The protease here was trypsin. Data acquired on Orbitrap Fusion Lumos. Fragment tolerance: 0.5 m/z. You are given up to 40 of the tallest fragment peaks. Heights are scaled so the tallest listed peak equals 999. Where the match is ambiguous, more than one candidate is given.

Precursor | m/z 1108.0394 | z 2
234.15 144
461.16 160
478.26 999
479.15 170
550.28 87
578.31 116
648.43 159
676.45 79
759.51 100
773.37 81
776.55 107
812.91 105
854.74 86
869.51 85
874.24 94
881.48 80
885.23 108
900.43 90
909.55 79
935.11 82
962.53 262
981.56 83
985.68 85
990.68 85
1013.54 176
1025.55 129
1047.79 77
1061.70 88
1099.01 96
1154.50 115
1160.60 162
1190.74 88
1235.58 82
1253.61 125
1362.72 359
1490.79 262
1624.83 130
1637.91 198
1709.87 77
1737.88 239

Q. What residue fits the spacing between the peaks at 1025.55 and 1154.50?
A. A difference of 128.95 is observed; it matches glutamate (E), residue mass 129.04.

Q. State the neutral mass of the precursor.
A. (m/z − 1.00728) × 2 = 2214.064 Da.

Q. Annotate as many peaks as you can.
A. y2 at 234.15, b4-H2O at 461.16, y4 at 478.26, a5 at 550.28, b5 at 578.31, y6 at 648.43, y7-NH3 at 759.51, y7 at 776.55, b14^2 at 812.91, y8 at 962.53, b9 at 1025.55, y9 at 1061.70, precursor-H2O^2 at 1099.01, b10 at 1154.50, y10 at 1190.74, b11-H2O at 1235.58, b11 at 1253.61, y12 at 1362.72, y13 at 1490.79, b14 at 1624.83, y14 at 1637.91, a15 at 1709.87, b15 at 1737.88

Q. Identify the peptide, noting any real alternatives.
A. EYADVFKGDEVWQGIPFSK [high]

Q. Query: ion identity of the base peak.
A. The identity of the m/z 478.26 peak is y4: the last 4 residues (PFSK), charge 1+.

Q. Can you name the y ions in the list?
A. y2, y4, y6, y7, y8, y9, y10, y12, y13 and y14.